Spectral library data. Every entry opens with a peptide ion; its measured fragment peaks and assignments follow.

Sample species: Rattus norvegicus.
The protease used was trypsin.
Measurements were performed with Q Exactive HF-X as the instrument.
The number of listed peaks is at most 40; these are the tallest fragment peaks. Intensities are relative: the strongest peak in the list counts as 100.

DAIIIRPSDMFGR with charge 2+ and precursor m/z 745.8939
201.120 / 10.6
213.090 / 7.3
215.110 / 7.9
215.140 / 5.9
227.170 / 9.1
229.090 / 5.4
244.170 / 12.1
260.200 / 5.7
272.160 / 7.9 = a3
288.200 / 7.8
300.120 / 5.8 = int. PSD
300.150 / 59.9
301.160 / 9.2
369.220 / 9.8
413.240 / 21.5 = b4
440.260 / 18.0
498.220 / 6.1
510.250 / 100.0 = y4
539.780 / 5.8 = y9(2+)
577.310 / 5.6
596.320 / 7.4 = y10(2+)
624.390 / 5.2
682.430 / 14.3 = b6
688.380 / 86.8 = y12(2+)
696.350 / 7.5
736.880 / 14.6 = precursor-H2O(2+)
792.330 / 5.4 = y7-NH3
809.360 / 54.8 = y7
866.510 / 9.6 = b8
905.420 / 5.8
948.430 / 16.3 = y8-NH3
981.540 / 72.2 = b9
1018.510 / 8.2
1061.520 / 29.2 = y9-NH3
1062.510 / 16.8
1063.530 / 5.7
1112.570 / 7.5 = b10
1174.610 / 19.5 = y10-NH3
1316.670 / 10.0 = b12
1334.670 / 12.6
Probability correct: 99%

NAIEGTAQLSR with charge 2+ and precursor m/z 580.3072
200.100 / 4.0
201.120 / 3.8
213.090 / 3.5
215.140 / 8.7
216.100 / 5.3
231.100 / 4.4
240.140 / 8.4
241.080 / 11.2
243.130 / 8.9
254.150 / 4.9
258.110 / 3.2
262.140 / 15.4
271.180 / 2.7 = a3
281.160 / 8.4 = b3-H2O
282.140 / 10.7 = b3-NH3
287.130 / 3.0
299.170 / 35.8 = b3
341.150 / 3.1
369.140 / 17.3
375.230 / 12.0 = y3
380.160 / 3.7
440.180 / 3.6
442.750 / 3.4
488.310 / 2.9
503.290 / 8.8 = y4
574.330 / 11.8 = y5
575.340 / 16.2
675.380 / 9.6 = y6
686.370 / 5.7
703.400 / 4.9
714.390 / 5.6 = y7-H2O
715.380 / 3.2 = y7-NH3
732.400 / 70.9 = y7
774.440 / 11.2
843.430 / 14.3 = y8-H2O
861.440 / 100.0 = y8
885.480 / 2.9
902.500 / 3.1
974.530 / 32.0 = y9
1055.550 / 6.6
Probability correct: 99%

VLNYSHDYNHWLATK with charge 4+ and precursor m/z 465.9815
213.160 / 22.4 = b2
225.100 / 32.2
227.100 / 27.1
228.130 / 30.3
230.150 / 15.8 = y2-H2O
233.090 / 19.7
235.140 / 19.1
248.160 / 52.5 = y2
249.160 / 14.0
250.120 / 64.6
253.090 / 15.8
255.140 / 21.6
266.120 / 21.8
272.170 / 13.9
278.110 / 19.1
288.200 / 16.4
319.200 / 53.1 = y3
326.170 / 18.0
337.160 / 14.2
340.120 / 18.0
341.180 / 71.7
401.290 / 20.3
409.210 / 21.3
414.270 / 16.8 = y4-H2O
432.280 / 34.1 = y4
436.230 / 39.7
455.260 / 17.3
503.180 / 15.1
508.270 / 27.3
530.330 / 17.3
535.300 / 77.5
617.360 / 100.0
642.810 / 32.8 = y10(2+)
648.380 / 30.9
681.360 / 34.9
686.320 / 29.8 = y11(2+)
686.830 / 20.6
716.430 / 18.7
894.340 / 16.4
1147.550 / 16.6 = y9
Probability correct: 99%